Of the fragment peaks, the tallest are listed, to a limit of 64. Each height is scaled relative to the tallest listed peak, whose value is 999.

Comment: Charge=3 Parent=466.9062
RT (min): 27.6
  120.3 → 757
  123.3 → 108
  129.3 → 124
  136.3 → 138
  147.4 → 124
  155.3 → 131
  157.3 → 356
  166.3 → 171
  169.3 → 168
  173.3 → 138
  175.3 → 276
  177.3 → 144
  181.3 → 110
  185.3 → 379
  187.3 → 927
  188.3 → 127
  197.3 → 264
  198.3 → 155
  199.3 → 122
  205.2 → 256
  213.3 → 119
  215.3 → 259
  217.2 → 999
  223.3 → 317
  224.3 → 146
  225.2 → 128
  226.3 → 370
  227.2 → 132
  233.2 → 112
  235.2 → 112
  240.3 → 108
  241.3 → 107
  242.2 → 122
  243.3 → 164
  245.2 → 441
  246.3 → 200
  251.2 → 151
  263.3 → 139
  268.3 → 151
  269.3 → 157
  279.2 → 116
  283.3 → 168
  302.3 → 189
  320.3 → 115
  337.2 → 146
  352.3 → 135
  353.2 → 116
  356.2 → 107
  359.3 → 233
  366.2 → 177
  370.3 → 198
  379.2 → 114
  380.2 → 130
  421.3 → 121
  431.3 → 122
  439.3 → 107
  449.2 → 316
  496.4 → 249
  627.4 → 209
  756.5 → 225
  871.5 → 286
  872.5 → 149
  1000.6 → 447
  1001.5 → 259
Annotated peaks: 157.3 [a2] | 175.3 [y1] | 185.3 [b2] | 246.3 [y2] | 268.3 [b3-H2O] | 359.3 [y3] | 496.4 [y4] | 627.4 [y5] | 756.5 [y6] | 871.5 [y7] | 872.5 [y7 13C] | 1000.6 [y8] | 1001.5 [y8 13C]
First choice: IATIEDEMHLAR
Probability correct: 99%
Modified residues: none | Mass error: -0.4 ppm | Taxon: Apis mellifera

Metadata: Species: Apis mellifera. Sample conditions: material: hemocytes; extract: cell-surface tryptic shaving peptides. Enzyme used for proteolysis: trypsin. Precursors were fragmented using HCD; instrument: Orbitrap Exploris 240. Fragment tolerance: 0.5 m/z.